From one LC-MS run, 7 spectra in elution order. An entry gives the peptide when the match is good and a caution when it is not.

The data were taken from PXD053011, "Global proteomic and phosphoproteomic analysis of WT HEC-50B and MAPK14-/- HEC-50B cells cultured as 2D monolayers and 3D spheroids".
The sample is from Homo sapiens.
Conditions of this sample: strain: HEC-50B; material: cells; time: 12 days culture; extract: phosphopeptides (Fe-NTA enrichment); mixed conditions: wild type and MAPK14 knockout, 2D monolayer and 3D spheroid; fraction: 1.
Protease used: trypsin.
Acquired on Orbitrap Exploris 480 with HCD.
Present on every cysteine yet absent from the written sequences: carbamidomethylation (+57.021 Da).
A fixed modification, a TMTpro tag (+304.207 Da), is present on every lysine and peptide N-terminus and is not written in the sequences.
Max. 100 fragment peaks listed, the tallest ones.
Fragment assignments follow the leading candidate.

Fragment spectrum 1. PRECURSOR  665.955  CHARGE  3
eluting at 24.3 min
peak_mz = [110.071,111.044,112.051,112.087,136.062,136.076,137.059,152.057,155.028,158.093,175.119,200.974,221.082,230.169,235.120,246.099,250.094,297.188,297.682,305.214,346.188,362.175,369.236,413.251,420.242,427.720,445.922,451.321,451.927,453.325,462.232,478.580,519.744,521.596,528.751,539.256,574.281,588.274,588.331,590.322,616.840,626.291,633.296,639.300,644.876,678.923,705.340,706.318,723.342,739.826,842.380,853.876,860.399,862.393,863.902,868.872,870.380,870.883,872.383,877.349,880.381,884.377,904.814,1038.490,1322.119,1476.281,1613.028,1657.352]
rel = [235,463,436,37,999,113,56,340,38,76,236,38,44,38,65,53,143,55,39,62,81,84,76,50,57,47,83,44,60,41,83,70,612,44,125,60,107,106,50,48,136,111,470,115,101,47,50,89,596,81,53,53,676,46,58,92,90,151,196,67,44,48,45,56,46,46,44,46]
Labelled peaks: {"H immonium": 110.071, "R-NH3 immonium": 112.087, "Y immonium": 136.076, "y1-NH3+": 158.093, "y1+": 175.119, "internal HP": 235.120, "cleaved tag": 305.214, "b3++": 346.188, "y7++": 362.175, "b1+": 420.242, "b4++": 427.720, "b5-H3PO4++": 462.232, "b6-H3PO4++": 519.744, "y5+": 539.256, "b7-H3PO4++": 588.274, "y6+": 626.291, "parent-H3PO4+++": 633.296, "y7-H2O+": 705.340, "y7-NH3+": 706.318, "y7+": 723.342, "y13-H3PO4++": 739.826, "y8+": 860.399, "b13-H3PO4++": 862.393, "b6-H3PO4+": 1038.490}
Peptide candidates: {"DRDYS(ph)DHPSGGSYR": 0.99}
Modifications: phosphorylation on S5 | Measured neutral mass: 1994.843 Da

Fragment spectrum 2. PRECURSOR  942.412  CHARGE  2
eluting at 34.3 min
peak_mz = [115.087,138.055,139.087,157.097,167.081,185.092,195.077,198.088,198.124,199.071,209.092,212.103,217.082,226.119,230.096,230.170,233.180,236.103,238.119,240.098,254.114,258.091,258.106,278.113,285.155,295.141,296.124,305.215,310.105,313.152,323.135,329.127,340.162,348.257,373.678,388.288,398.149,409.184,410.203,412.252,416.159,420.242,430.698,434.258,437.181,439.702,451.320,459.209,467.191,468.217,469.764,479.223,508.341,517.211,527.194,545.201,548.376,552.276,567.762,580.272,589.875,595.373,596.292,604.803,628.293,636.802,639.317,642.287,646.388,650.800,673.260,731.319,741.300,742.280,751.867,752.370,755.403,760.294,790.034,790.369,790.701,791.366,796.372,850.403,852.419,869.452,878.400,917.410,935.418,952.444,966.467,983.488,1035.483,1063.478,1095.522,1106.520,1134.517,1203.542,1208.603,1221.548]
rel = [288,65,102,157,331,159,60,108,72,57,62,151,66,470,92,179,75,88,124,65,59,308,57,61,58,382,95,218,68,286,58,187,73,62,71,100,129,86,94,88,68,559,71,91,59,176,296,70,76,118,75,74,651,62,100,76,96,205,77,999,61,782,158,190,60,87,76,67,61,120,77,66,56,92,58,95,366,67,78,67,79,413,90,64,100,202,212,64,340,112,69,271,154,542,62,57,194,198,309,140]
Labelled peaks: {"cleaved tag": 305.215, "b1+": 420.242, "y1+": 451.320, "y6+": 1035.483, "y7+": 1106.520, "y8-H2O+": 1203.542, "y8+": 1221.548}
Peptide candidates: {"DY(ph)DAMGS(ph)QTK": 0.45, "DY(ph)DAMGSQT(ph)K": 0.35, "DYDAMGS(ph)QT(ph)K": 0.10}
Positional isomers that this scan does not fully resolve.
Measured neutral mass: 1882.809 Da

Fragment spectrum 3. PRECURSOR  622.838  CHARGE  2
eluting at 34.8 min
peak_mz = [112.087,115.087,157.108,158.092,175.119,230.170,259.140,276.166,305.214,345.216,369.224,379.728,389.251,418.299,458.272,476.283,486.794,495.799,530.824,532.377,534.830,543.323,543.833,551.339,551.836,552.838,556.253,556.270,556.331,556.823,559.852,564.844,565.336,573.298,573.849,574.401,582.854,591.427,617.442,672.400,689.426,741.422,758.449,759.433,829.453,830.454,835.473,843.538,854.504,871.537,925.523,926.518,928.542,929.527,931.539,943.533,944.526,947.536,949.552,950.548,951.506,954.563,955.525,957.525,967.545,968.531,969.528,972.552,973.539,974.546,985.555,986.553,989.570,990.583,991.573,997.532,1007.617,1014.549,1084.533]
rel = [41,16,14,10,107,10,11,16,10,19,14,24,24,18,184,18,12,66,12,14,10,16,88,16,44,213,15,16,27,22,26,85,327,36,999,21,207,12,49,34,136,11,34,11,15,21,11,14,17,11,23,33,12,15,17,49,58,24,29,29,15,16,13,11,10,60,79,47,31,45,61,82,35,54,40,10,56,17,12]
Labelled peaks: {"R-NH3 immonium": 112.087, "y1-H2O+": 157.108, "y1-NH3+": 158.092, "y1+": 175.119, "y2-NH3+": 259.140, "y2+": 276.166, "cleaved tag": 305.214, "b4-H3PO4++": 379.728, "y3+": 389.251, "b1+": 418.299, "y4-H3PO4+": 458.272, "b6-H3PO4++": 486.794, "y4+": 556.253, "y5-H3PO4+": 573.298, "parent-H3PO4++": 573.849, "b2+": 574.401, "b3-NH3+": 672.400, "b3+": 689.426, "b4-H3PO4+": 758.449, "b5-H3PO4+": 871.537, "b5-H2O+": 951.506}
Peptide candidates: {"LRDS(ph)ITR": 0.95}
Modifications: phosphorylation on S4 | Measured neutral mass: 1243.661 Da

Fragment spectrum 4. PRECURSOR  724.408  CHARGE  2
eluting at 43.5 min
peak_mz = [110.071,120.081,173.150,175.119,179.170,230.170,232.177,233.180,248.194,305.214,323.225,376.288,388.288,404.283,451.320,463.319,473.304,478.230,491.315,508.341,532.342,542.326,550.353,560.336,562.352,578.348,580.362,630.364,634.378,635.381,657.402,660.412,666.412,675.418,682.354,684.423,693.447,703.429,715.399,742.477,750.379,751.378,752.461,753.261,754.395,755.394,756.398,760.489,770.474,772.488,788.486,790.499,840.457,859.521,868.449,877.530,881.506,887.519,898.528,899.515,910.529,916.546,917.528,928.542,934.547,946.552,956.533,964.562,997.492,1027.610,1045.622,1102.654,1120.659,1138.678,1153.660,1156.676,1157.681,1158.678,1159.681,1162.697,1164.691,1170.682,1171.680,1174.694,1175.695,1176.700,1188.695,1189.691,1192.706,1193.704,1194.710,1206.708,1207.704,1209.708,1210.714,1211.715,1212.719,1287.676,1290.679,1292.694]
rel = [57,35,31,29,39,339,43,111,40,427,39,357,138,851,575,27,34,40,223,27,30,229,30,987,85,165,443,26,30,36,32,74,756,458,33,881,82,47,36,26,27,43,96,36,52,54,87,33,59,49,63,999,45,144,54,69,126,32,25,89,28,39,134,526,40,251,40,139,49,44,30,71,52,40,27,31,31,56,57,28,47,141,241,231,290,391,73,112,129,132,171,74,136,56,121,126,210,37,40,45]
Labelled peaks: {"cleaved tag": 305.214, "a1+": 376.288, "b1+": 404.283, "y1+": 451.320, "a2+": 463.319, "b2-H2O+": 473.304, "b2+": 491.315, "b3-H3PO4+": 560.336, "y2-H2O+": 562.352, "y2+": 580.362, "parent-H3PO4++": 675.418, "y3+": 693.447, "parent-H2O++": 715.399, "b5-H3PO4+": 770.474, "y4-H2O+": 772.488, "y4+": 790.499, "a5+": 840.457, "y5-H3PO4+": 859.521, "b5+": 868.449, "b6-H3PO4+": 899.515, "y6-H3PO4+": 946.552, "b6+": 997.492}
Peptide candidates: {"VSS(ph)PIEK": 0.98}
Modifications: phosphorylation on S3 | Measured neutral mass: 1446.801 Da

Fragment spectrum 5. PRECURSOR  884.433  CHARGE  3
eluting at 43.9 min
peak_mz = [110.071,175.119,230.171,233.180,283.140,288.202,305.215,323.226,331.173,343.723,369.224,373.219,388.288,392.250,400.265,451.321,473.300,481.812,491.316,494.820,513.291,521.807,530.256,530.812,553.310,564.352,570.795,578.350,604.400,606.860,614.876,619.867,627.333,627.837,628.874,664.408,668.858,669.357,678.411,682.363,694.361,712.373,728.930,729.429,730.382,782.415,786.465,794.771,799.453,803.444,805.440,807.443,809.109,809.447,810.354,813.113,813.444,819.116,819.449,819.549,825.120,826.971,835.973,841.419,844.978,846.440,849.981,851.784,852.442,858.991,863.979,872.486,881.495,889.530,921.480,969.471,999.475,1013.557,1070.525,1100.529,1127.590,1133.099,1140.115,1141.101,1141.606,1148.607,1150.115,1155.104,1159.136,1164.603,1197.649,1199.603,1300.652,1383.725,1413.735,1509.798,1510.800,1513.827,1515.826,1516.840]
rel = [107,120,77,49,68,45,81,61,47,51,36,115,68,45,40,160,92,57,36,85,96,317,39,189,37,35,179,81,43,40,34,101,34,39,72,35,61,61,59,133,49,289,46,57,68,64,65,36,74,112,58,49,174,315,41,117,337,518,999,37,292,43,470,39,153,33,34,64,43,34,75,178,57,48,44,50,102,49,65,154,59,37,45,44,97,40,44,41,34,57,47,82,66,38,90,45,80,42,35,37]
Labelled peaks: {"y1+": 175.119, "internal PGQ": 283.140, "cleaved tag": 305.215, "y3-H3PO4+": 331.173, "b3-H3PO4++": 343.723, "b4-H3PO4++": 400.265, "b5++": 513.291, "b6-H3PO4++": 521.807, "b6++": 570.795, "b7-H3PO4++": 578.350, "b7++": 627.333, "b7++ isotope": 627.837, "b8-H3PO4++": 628.874, "b8-H2O++": 668.858, "b8-NH3++": 669.357, "b9-H3PO4++": 678.411, "y7-H3PO4+": 712.373, "b10-H3PO4++": 728.930, "b10-H3PO4++ isotope": 729.429, "y7+": 810.354, "y8-H3PO4+": 841.419, "parent-H3PO4+++": 851.784, "b13-H3PO4++": 872.486, "b13++": 921.480, "y10-H3PO4+": 999.475, "b16-H3PO4++": 1013.557, "y11-H3PO4+": 1100.529, "y12-H3PO4+": 1199.603, "y13-H3PO4+": 1300.652, "y14-H3PO4+": 1413.735}
Peptide candidates: {"RRS(ph)IQDLTVTGTEPGQVSS(ph)R": 0.65, "RRS(ph)IQDLTVTGTEPGQVS(ph)SR": 0.30}
Positional isomers that this scan does not fully resolve.
Measured neutral mass: 2650.277 Da

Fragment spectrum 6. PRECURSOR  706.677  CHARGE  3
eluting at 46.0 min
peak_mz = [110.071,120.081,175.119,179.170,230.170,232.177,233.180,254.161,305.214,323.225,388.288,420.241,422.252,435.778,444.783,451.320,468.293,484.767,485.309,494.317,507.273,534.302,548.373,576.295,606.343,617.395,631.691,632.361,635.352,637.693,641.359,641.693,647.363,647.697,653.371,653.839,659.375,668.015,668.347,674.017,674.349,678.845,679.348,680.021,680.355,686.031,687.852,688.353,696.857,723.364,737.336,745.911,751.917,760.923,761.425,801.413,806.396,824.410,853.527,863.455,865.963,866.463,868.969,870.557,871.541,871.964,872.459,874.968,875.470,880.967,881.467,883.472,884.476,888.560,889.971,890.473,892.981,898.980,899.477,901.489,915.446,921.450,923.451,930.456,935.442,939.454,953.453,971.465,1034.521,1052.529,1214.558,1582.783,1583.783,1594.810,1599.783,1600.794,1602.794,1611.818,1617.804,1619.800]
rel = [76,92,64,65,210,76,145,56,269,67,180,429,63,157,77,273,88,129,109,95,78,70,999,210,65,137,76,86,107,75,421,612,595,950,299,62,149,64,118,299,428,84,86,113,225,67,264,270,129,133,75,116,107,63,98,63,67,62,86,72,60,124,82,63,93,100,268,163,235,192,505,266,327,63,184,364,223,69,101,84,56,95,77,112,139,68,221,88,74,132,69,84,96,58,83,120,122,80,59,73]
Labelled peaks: {"F immonium": 120.081, "cleaved tag": 305.214, "b1+": 420.241, "y5-H3PO4++": 435.778, "y1+": 451.320, "y5++": 484.767, "y6-H3PO4++": 485.309, "b2+": 507.273, "y6++": 534.302, "y2+": 548.373, "b3-H3PO4+": 576.295, "y3-H3PO4+": 617.395, "parent-H3PO4+++": 674.017, "parent-H3PO4+++ isotope": 674.349, "b4-H3PO4+": 723.364, "b5-H3PO4+": 824.410, "b6-H3PO4+": 953.453, "b7-H3PO4+": 1052.529, "y11-H3PO4+": 1600.794}
Peptide candidates: {"DSS(ph)FTEVPRS(ph)PK": 0.80, "DSSFT(ph)EVPRS(ph)PK": 0.15}
Positional isomers that this scan does not fully resolve.
Measured neutral mass: 2117.009 Da

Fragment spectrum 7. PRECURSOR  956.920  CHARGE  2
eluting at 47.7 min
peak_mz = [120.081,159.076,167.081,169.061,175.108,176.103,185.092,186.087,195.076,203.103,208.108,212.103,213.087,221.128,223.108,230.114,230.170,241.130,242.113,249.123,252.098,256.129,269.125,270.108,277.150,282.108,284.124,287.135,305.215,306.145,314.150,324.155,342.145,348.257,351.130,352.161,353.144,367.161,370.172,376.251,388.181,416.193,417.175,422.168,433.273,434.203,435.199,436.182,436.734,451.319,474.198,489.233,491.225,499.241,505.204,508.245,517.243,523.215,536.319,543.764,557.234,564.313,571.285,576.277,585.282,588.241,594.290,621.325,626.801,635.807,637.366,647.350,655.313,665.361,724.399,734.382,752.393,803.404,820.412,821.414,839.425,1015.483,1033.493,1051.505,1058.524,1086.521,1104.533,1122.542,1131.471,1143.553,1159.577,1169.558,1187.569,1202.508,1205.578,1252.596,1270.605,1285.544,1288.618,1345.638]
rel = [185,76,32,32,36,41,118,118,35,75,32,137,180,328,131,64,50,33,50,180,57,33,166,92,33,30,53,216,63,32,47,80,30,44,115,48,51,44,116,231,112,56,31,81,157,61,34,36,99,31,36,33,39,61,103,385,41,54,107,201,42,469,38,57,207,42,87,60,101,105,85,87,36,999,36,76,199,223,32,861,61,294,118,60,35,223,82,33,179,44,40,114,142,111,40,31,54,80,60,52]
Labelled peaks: {"F immonium": 120.081, "y2+": 223.108, "internal TGQ-H2O": 269.125, "internal PDA": 284.124, "internal TGQ": 287.135, "cleaved tag": 305.215, "y3-H2O+": 306.145, "y3+": 324.155, "a1+": 348.257, "b1+": 376.251, "internal TTGQ": 388.181, "b2+": 433.273, "y4-H2O+": 434.203, "y5-H2O+": 491.225, "a3+": 536.319, "b3+": 564.313, "a4+": 637.366, "b4-H2O+": 647.350, "b4+": 665.361, "a5+": 724.399, "b5-H2O+": 734.382, "b5+": 752.393, "b6-H3PO4+": 821.414, "b8-H3PO4+": 1033.493, "b9-H3PO4+": 1104.533, "b8+": 1131.471, "b9+": 1202.508, "b10-H3PO4+": 1205.578, "b10-H2O+": 1285.544}
Peptide candidates: {"AGMTSS(ph)PDATTGQTFG": 0.95}
Modifications: phosphorylation on S6 | Measured neutral mass: 1911.825 Da